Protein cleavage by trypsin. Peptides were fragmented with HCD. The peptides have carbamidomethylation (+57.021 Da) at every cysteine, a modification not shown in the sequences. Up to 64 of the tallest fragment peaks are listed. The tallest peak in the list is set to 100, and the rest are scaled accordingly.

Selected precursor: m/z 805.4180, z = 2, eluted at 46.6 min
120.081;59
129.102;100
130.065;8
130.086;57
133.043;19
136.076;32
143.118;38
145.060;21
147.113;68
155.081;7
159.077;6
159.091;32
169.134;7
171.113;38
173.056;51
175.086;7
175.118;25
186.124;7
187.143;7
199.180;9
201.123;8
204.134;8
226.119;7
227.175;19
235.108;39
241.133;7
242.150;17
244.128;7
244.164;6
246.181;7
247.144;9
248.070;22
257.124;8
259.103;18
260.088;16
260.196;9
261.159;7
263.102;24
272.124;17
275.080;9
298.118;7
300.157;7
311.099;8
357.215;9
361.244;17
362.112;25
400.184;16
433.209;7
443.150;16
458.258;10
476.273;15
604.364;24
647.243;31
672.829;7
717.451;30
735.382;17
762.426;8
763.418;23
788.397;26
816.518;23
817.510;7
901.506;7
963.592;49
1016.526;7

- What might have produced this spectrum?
  (+43.01)-ESCNLFVLKDTLK
Posterior probability: 0.99
Other contenders: nothing close

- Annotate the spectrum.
  120.08 = immonium F, 129.10 = y(1)-18, 130.09 = y(1)-17, 133.04 = immonium C(cam), 145.06 = a(1), 147.11 = y(1), 173.06 = b(1), 260.09 = b(2), 260.20 = y(2), 357.22 = LKD internal, 361.24 = y(3), 362.11 = SCN internal, 458.26 = y(4)-18, 476.27 = y(4), 604.36 = y(5), 647.24 = b(5), 717.45 = y(6), 816.52 = y(7), 963.59 = y(8)